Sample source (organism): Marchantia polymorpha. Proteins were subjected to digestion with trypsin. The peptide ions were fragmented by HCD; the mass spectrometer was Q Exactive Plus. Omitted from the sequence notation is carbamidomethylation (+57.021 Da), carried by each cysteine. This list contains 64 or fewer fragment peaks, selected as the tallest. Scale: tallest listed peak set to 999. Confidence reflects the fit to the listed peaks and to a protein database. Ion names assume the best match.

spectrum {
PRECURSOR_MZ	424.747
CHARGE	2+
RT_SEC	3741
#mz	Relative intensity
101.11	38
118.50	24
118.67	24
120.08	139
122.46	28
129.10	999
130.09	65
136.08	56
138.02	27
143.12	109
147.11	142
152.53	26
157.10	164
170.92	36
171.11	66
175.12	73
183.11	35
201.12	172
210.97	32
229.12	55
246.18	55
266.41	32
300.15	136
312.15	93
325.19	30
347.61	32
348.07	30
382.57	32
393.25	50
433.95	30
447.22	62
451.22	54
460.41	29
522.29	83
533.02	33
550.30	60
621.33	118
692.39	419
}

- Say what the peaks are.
  147.11 is y1 +K; 246.18 is y2 +V; 393.25 is y3 +F; 522.29 is y4 +E; 692.39 is y6 +GI; 157.10 is b2 +GV; 130.09 is y1-NH3; 129.10 is a2; 143.12 is GI-CO internal; 171.11 is GI internal; 300.15 is GIE internal; 447.22 is GIEF internal; 101.11 is K immonium; 120.08 is F immonium

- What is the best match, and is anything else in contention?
  GVGIEFVK
Est. probability: 0.98

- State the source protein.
  peptidylprolyl isomerase (AXG93_2210s1150, A0A176VY03), residues 76 to 83.